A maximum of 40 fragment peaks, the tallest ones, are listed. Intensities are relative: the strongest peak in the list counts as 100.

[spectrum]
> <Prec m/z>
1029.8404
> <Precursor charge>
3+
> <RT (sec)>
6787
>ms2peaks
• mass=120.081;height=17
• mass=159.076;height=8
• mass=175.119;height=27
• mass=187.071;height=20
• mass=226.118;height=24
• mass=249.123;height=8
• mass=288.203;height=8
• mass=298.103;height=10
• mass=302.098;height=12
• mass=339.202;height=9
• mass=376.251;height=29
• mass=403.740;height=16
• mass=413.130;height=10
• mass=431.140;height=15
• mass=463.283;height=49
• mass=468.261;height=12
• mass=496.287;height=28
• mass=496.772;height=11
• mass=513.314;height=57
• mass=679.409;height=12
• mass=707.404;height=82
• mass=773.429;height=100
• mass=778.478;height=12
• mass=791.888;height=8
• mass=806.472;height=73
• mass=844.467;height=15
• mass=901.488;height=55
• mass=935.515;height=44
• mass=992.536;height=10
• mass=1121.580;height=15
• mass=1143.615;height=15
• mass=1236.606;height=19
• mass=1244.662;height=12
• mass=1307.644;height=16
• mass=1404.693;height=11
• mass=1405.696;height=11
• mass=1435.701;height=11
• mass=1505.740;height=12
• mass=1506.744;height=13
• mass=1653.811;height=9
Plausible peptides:
* [TMTpro]-ASPFVEGEDAQFTC[Carbamidomethyl]TIEGAPYPQIR - high, 99%
Precursor error: +0.4 ppm; Explained intensity: 92%; Bond coverage: 20 of 24; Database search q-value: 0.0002; Protein: Obscurin (OBSCN, Q5VST9); Position in protein: 6116-6140; Protein's organism: Homo sapiens; Stretches of unproven order: P3-F4, I16-E17, P20-Y21, P22-Q23
Fragment matches: 120.08: imm(F); 159.08: internal EG-CO; 175.12: y1; 187.07: internal EG; 226.12: internal PQ; 249.12: internal FT; 288.20: y2; 302.10: internal GED; 339.20: internal PQI; 376.25: b1; 431.14: internal EGED; 463.28: b2; 496.29: y4-NH3; 513.31: y4; 679.41: a4; 707.40: b4; 773.43: y6; 778.48: a5; 806.47: b5; 844.47: y7; 901.49: y8; 935.52: b6; 992.54: b7; 1121.58: b8; 1143.62: y10; 1236.61: b9; 1244.66: y11; 1307.64: b10; 1404.69: y12; 1405.70: y12 isotope; 1435.70: b11; 1505.74: y13; 1506.74: y13 isotope

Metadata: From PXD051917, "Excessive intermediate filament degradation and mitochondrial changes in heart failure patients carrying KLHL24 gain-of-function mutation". In terms of species, the sample is from Homo sapiens. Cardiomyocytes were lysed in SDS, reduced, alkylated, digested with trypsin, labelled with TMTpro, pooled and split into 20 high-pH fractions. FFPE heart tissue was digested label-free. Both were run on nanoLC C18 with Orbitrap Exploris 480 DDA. Protease for the digest: trypsin. Instrument used: Orbitrap Exploris 480. Fragmentation used: HCD.